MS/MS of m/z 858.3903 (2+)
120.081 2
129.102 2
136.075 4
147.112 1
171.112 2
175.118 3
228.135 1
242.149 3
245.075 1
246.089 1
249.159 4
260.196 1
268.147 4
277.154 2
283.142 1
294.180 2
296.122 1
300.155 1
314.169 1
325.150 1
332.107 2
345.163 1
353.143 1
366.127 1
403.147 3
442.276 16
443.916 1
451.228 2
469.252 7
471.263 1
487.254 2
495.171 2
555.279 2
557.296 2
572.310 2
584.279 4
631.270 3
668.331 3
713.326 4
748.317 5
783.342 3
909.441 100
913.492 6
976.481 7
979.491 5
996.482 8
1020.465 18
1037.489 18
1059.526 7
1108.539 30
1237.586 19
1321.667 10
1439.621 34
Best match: IYSDEAQPVEDFFR
Confidence: 90%
PTMs: none; Monoisotopic mass: 1714.7839 Da; Explained intensity: 70%; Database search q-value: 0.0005; From protein: adenylate kinase (PPAR00522_LOCUS22526, A0A7S0VMY3); Location: 216-229; Precursor neutral mass: 1714.766 Da
Fragment matches: immonium F (120.081), immonium Y (136.075), y1 (175.118), int. DE (245.075), a2 (249.159), b2 (277.154), int. SDE (332.107), int. YSD (366.127), int. SDEA (403.147), y3 (469.252), int. YSDE (495.171), y4 (584.279), y5 (713.326), y7 (909.441), y8-17 (1020.465), y8 (1037.489), y9 (1108.539), y10 (1237.586), y12 (1439.621)

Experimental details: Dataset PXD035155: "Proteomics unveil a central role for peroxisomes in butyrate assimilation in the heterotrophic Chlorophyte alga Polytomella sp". This one is from Polytomella sp. SAG 198.80. Sample details: strain: SAG 198.80; material: cells; medium: HBP medium with butyrate (1 gC/L); time: exponential growth phase. Enzyme: trypsin. Data were collected on Q Exactive HF.